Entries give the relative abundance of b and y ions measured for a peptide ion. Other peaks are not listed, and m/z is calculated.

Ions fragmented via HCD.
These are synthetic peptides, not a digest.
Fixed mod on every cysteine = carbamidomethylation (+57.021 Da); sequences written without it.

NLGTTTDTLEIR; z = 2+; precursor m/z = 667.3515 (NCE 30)
BEGIN PEAKS
175.119(60) = y1
228.134(450) = b2
285.156(100) = b3
288.203(120) = y2
386.203(50) = b4
417.246(50) = y3
424.230(10) = y7(2+)
530.330(50) = y4
610.330(20) = y11(2+)
631.377(170) = y5
746.404(170) = y6
847.452(290) = y7
948.500(380) = y8
1049.547(230) = y9
1106.569(1000) = y10
END PEAKS

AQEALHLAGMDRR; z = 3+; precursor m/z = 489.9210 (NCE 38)
BEGIN PEAKS
166.114(190) = y2(2+)
175.119(1000) = y1
200.103(370) = b2
317.658(20) = y5(2+)
329.146(90) = b3
331.220(440) = y2
353.177(120) = y6(2+)
409.719(260) = y7(2+)
446.247(30) = y3
478.248(430) = y8(2+)
534.790(200) = y9(2+)
570.309(390) = y10(2+)
634.309(50) = y5
634.830(400) = y11(2+)
650.326(20) = b6
698.859(30) = y12(2+)
705.346(160) = y6
818.430(90) = y7
891.468(30) = b9
955.489(20) = y8
END PEAKS

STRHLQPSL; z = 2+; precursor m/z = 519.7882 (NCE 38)
BEGIN PEAKS
110.071(30) = imm. H
132.102(40) = y1
189.087(10) = b2
219.134(290) = y2
241.627(60) = b4(2+)
298.169(110) = b5(2+)
316.187(570) = y3
345.188(280) = b3
362.198(430) = b6(2+)
410.725(20) = b7(2+)
482.247(470) = b4
595.331(590) = b5
723.390(1000) = b6
850.489(20) = y7
907.474(10) = b8
END PEAKS

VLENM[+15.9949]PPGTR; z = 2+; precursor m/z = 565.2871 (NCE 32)
BEGIN PEAKS
175.119(30) = y1
213.160(280) = b2
264.150(40) = y5(2+)
333.188(30) = y3
337.668(50) = y6(2+)
342.202(30) = b3
394.690(50) = y7(2+)
430.241(150) = y4
456.245(30) = b4
459.211(20) = y8(2+)
515.753(70) = y9(2+)
527.294(1000) = y5
603.281(50) = b5
674.329(160) = y6
788.372(300) = y7
854.408(60) = b8
917.415(480) = y8
1030.499(70) = y9
END PEAKS

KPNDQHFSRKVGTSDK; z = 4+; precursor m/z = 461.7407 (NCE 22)
BEGIN PEAKS
147.113(125) = y1
360.675(125) = b6(2+)
421.226(62) = y11(3+)
455.225(500) = b4
463.913(938) = y12(3+)
489.272(125) = y9(2+)
562.807(250) = y10(2+)
566.617(375) = b15(3+)
572.620(1000) = y15(3+)
END PEAKS

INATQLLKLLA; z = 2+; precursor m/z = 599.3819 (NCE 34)
BEGIN PEAKS
228.134(1000) = b2
299.171(240) = b3
400.219(60) = b4
444.318(400) = y4
450.300(30) = y8(2+)
528.278(40) = b5
557.402(290) = y5
641.362(30) = b6
670.486(370) = y6
754.446(70) = b7
798.545(430) = y7
882.541(140) = b8
899.592(490) = y8
970.630(630) = y9
1084.672(240) = y10
END PEAKS

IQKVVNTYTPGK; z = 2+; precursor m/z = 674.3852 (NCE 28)
BEGIN PEAKS
147.113(70) = y1
204.134(60) = y2
242.150(760) = b2
301.187(1000) = y3
370.245(160) = b3
402.235(160) = y4
469.313(380) = b4
553.814(820) = y10(2+)
565.298(60) = y5
568.382(120) = b5
617.843(250) = y11(2+)
666.346(150) = y6
682.425(40) = b6
780.389(300) = y7
783.472(30) = b7
879.457(640) = y8
946.536(50) = b8
978.525(620) = y9
1047.583(220) = b9
1106.620(760) = y10
1201.658(20) = b11
1234.679(10) = y11
END PEAKS

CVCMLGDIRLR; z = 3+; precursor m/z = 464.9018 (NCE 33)
BEGIN PEAKS
175.119(150) = y1
260.106(90) = b2
279.198(590) = y4(2+)
288.203(30) = y2
336.711(10) = y5(2+)
365.222(60) = y6(2+)
420.137(50) = b3
421.764(120) = y7(2+)
487.284(220) = y8(2+)
557.388(60) = y4
567.300(1000) = y9(2+)
616.834(130) = y10(2+)
729.437(50) = y6
842.521(30) = y7
973.561(10) = y8
END PEAKS

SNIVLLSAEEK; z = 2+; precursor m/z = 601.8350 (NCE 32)
BEGIN PEAKS
147.113(50) = y1
202.082(1000) = b2
276.155(80) = y2
315.166(470) = b3
405.198(50) = y3
414.235(120) = b4
476.235(90) = y4
527.319(40) = b5
563.267(260) = y5
676.351(340) = y6
789.435(600) = y7
888.504(520) = y8
1001.588(130) = y9
END PEAKS

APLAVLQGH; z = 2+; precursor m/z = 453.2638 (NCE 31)
BEGIN PEAKS
156.077(500) = y1
169.097(640) = b2
213.098(700) = y2
282.181(530) = b3
341.157(300) = y3
353.218(240) = b4
417.745(450) = y8(2+)
454.241(390) = y4
553.309(530) = y5
624.346(1000) = y6
737.430(740) = y7
END PEAKS

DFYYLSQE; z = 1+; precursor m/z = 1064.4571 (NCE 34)
BEGIN PEAKS
148.060(20) = y1
263.103(720) = b2
276.119(90) = y2
363.151(90) = y3
426.166(1000) = b3
476.235(30) = y4
589.229(150) = b4
702.313(20) = b5
END PEAKS